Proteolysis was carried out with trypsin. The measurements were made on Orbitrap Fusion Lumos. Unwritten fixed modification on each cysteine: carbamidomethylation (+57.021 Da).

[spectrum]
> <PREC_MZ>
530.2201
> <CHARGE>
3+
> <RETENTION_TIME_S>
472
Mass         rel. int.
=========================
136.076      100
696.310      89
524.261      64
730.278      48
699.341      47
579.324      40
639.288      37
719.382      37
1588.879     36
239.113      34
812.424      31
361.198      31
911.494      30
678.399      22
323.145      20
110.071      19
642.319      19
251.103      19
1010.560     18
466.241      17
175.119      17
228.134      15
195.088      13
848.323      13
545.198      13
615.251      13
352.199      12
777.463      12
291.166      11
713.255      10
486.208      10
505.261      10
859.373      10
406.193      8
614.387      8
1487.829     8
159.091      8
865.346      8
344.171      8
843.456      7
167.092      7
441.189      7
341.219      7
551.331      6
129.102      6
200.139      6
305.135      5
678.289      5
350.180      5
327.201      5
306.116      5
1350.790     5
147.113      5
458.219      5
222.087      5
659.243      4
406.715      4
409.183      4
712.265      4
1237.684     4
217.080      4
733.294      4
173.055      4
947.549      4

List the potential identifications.
1) ANHYEDYGDYWR | 99%

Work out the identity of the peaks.
y1 175.119, y2 361.198, y3 524.261, y4 639.288, y5 696.310, y6 859.373, b3 323.145, b4 486.208, b5 615.251, b6 730.278, y2-NH3 344.171, b3-H2O 305.135, b3-NH3 306.116, b6-H2O 712.265, b6-NH3 713.255, GD internal 173.055, HYED internal 545.198, imm. H 110.071, imm. Y 136.076, imm. W 159.091

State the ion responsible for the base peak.
Peak at m/z 136.076, assigned imm. Y: the immonium ion of tyrosine.

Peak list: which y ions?
y1, y2, y3, y4, y5 and y6.